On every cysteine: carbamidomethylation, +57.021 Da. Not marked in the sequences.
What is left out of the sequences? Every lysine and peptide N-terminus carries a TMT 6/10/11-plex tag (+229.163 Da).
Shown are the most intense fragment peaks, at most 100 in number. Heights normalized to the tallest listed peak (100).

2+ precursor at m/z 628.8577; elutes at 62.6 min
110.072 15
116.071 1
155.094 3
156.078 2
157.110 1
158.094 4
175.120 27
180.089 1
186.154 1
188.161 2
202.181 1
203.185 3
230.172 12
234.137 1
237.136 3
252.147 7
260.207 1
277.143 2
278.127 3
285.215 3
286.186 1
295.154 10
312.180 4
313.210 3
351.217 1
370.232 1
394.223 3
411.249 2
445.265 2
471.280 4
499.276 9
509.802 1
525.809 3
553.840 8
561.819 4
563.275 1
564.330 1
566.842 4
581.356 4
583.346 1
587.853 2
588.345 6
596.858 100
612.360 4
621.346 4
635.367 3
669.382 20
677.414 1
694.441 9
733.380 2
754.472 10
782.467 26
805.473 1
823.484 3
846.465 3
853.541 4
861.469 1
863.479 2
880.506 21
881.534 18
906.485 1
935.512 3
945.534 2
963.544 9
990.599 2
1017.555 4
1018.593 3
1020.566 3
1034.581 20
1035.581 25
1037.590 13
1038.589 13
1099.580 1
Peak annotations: 110.072 imm. H | 157.110 y(1)-H2O | 158.094 y(1)-NH3 | 175.120 y(1) | 230.172 cleaved tag | 295.154 y(2)-NH3 | 312.180 y(2) | 370.232 b(2)-CH4SO | 394.223 y(3)-NH3 | 411.249 y(3) | 499.276 b(3)-CH4SO | 563.275 b(3) | 564.330 y(5)-NH3 | 581.356 y(5) | 596.858 parent-CH4SO++ | 612.360 b(4)-CH4SO | 669.382 b(5)-CH4SO | 677.414 y(6)-NH3 | 694.441 y(6) | 733.380 b(5) | 782.467 b(6)-CH4SO | 805.473 y(7)-H2O | 823.484 y(7) | 846.465 b(6) | 863.479 y(8)-NH3 | 880.506 y(8) | 881.534 b(7)-CH4SO | 945.534 b(7) | 1018.593 b(8)-CH4SO
Match: M(+15.99)GELGLVHR
How sure: near certain
Also possible: none close
Elemental formula: C51[13C]4H94N15[15N]O15S
Bond coverage: 8 of 8
Species: Desulfitobacterium hafniense
Order not shown by the fragments: none

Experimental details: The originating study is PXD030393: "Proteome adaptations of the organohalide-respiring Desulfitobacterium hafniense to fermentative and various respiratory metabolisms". The sample was obtained from Desulfitobacterium hafniense DCB-2. The enzyme used for digestion was trypsin. Fragmentation by HCD; spectra measured on Orbitrap Fusion Lumos.